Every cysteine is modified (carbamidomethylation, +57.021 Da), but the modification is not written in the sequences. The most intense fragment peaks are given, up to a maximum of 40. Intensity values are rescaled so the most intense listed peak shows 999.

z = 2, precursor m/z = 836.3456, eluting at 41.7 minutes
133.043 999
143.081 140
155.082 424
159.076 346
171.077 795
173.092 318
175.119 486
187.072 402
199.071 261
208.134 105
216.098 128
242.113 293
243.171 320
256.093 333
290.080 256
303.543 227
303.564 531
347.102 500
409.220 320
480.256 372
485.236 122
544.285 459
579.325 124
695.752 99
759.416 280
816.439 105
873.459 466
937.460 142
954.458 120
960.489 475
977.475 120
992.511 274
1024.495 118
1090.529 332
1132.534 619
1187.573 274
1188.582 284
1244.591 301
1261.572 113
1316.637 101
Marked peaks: 133.043 -> C(cam) immonium, 159.076 -> a2, 175.119 -> y1, 187.072 -> b2, 347.102 -> b3, 409.220 -> y3, 480.256 -> y4, 579.325 -> y5, 759.416 -> y7-CH4SO, 816.439 -> y8-CH4SO, 873.459 -> y9-CH4SO, 937.460 -> y9, 960.489 -> y10-CH4SO, 1024.495 -> y10, 1132.534 -> y12-CH4SO
Potential peptides:
  DACEGDSGGPM(+15.99)VASFR (prob. 60%)
  DACEGDSGGP(+15.99)MVASFR (prob. 35%)
Source protein: Vitamin K-dependent protein C (PROC, Q28380)
Position in protein: 119-134
Protein's organism: Equus caballus

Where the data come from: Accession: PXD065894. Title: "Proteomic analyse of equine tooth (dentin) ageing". The sample analysed here came from Equus caballus. Recorded for this sample: material: dentin. Proteins were proteolysed with trypsin. The mass spectrometer used for acquisition was Q Exactive HF.